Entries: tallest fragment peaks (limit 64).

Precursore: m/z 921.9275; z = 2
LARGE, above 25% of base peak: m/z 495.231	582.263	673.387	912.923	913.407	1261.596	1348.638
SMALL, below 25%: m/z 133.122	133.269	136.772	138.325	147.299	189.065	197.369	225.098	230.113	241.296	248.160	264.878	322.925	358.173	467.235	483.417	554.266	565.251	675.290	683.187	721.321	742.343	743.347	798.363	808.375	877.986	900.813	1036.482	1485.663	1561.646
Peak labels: {"y2": 248.160, "y7": 808.375, "y9": 1036.482, "y11": 1261.596, "y12": 1348.638, "y13": 1485.663, "y13^2": 743.347, "b2": 230.113, "b3": 358.173, "b4": 495.231, "b5": 582.263, "b14^2": 798.363, "a4": 467.235, "a5": 554.266, "p-H2O^2": 912.923, "p-NH3^2": 913.407, "int HS": 225.098}
Match: TQQHSPQDLSNEETTK 90%
Mods: none | Elemental formula: C74H119N23O32 | Calculated monoisotopic mass: 1841.8391 Da | Intensity explained: 76% | Backbone bonds with an ion: 7 of 15 | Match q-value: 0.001 | Precursor neutral mass: 1841.840 Da

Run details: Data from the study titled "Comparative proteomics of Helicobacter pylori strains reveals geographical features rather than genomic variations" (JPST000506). The sample: organism: Helicobacter pylori. Peptides were produced with trypsin as the protease.